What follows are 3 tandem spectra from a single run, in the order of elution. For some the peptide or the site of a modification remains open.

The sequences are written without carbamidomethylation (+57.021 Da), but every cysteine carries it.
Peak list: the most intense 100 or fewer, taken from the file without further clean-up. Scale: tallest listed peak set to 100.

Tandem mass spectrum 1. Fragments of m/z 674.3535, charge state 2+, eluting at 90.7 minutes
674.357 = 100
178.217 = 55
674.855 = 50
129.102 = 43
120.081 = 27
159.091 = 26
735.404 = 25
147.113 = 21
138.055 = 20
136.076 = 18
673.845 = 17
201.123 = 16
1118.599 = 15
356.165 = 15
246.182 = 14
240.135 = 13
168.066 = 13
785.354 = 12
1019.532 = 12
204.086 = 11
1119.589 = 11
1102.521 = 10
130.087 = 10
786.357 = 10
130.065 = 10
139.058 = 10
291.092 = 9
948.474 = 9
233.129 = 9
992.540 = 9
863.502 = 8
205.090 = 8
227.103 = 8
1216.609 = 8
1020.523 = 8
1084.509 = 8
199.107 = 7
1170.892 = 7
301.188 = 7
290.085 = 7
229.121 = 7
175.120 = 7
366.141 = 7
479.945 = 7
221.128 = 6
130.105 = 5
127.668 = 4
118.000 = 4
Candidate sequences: no confident match

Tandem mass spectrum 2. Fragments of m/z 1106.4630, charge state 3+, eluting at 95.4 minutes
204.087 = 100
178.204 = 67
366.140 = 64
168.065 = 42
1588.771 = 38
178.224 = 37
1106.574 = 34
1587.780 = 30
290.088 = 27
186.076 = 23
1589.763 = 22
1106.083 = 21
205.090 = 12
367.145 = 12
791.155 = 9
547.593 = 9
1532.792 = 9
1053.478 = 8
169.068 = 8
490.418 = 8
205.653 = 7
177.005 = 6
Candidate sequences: no peptide assigned

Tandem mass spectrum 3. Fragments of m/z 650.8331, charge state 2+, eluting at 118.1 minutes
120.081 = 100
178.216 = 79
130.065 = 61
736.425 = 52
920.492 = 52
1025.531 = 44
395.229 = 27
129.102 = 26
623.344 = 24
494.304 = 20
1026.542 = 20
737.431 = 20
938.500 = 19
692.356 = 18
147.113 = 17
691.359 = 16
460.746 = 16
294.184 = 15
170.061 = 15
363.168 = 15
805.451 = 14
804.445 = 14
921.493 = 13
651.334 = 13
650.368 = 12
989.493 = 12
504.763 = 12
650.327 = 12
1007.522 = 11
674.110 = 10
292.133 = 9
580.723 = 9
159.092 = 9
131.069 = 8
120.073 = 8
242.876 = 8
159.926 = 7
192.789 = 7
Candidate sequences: unidentified

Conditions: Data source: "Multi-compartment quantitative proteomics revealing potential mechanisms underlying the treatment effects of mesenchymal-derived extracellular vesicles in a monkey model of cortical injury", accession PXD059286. This one is from Macaca mulatta. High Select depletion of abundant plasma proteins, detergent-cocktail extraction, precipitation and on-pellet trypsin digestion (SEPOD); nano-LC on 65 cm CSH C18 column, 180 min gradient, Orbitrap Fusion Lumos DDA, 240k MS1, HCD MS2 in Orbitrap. Sample conditions: material: depleted plasma; health: cortical injury of primary motor cortex; time: 14 days after injury (before second infusion). Proteins were digested with trypsin. The peptide ions were fragmented by HCD; the mass spectrometer was Orbitrap Fusion Lumos.